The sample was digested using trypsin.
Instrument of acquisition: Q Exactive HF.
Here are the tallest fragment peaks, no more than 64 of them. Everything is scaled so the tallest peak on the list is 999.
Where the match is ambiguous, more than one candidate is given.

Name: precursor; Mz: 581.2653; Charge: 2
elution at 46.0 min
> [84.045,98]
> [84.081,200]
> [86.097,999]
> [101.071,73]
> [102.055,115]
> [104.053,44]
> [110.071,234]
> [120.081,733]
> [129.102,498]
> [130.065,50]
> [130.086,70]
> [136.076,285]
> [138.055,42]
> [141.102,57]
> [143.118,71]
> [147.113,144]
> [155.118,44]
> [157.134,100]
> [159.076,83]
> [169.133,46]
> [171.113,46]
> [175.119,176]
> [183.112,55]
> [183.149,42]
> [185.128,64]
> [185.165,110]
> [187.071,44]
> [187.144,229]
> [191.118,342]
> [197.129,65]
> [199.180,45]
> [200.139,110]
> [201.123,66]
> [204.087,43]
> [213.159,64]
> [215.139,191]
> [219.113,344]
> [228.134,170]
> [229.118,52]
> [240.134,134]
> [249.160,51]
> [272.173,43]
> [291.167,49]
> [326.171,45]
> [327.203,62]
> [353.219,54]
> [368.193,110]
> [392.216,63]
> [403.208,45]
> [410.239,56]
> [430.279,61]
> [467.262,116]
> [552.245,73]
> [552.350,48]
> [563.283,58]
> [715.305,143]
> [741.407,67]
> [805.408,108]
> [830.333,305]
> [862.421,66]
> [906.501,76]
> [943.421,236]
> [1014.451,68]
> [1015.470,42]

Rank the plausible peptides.
FAIDYC(cam)TSGK
P(correct): 99%

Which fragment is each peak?
84.08 → immonium K-NH3
86.10 → immonium L/I
120.08 → immonium F
129.10 → y1-H2O
130.09 → y1-NH3
136.08 → immonium Y
147.11 → y1
157.13 → int AI-CO
185.13 → int AI
191.12 → a2
201.12 → int ID-CO
219.11 → b2
229.12 → int ID
291.17 → y3
392.22 → y4
552.25 → y5
715.31 → y6
830.33 → y7
943.42 → y8
1014.45 → y9

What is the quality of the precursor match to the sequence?
m/z (calc) = 581.2659; error = -1.0 ppm.

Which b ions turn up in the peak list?
b2.

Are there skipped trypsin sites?
Zero missed sites.